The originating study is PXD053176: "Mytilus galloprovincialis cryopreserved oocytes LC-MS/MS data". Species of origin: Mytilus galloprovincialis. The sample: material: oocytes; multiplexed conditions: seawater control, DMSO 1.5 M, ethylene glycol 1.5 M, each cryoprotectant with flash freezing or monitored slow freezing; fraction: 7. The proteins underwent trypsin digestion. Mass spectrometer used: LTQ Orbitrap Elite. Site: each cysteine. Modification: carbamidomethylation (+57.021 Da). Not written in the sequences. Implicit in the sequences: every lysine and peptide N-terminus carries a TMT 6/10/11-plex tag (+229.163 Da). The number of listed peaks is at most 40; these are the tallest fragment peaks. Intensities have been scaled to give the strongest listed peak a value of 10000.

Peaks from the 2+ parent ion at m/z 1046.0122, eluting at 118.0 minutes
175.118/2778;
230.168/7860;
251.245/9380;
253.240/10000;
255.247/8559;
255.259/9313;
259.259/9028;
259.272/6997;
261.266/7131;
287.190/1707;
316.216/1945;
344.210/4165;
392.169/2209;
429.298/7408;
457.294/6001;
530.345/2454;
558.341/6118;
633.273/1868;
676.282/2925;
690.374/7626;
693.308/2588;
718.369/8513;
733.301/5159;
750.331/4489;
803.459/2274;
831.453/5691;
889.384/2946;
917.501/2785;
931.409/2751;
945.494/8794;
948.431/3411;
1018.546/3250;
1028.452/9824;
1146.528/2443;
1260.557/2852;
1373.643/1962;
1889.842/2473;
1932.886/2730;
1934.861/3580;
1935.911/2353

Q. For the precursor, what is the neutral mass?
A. 2090.010 Da, i.e. (m/z − 1.00728) × 2.

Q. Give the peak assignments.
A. 175.118 (y1+); 230.168 (intact tag); 287.190 (b1+); 316.216 (a2+); 344.210 (b2+); 392.169 (y3+); 429.298 (a3+); 457.294 (b3+); 530.345 (a4+); 558.341 (b4+); 676.282 (y6-NH3+); 690.374 (a5+); 693.308 (y6+); 718.369 (b5+); 733.301 (y7-NH3+); 750.331 (y7+); 803.459 (a6+); 831.453 (b6+); 917.501 (a7+); 931.409 (y9-NH3+); 945.494 (b7+); 948.431 (y9+); 1028.452 (y10-NH3+); 1146.528 (y11+); 1373.643 (y13+)

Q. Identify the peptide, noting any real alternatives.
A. GGLTCLNTPPTGPGFGCR
Assignment confidence: 0.99

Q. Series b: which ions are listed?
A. b1, b2, b3, b4, b5, b6 and b7.

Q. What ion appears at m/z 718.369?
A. The peak at m/z 718.369 is assigned to b5+, which represents the first 5 residues (GGLTC), charge 1+.

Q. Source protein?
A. NADH dehydrogenase (Ubiquinone) flavoprotein 2 (MGAL_10B070252, A0A8B6BNZ8), residues 365 to 382.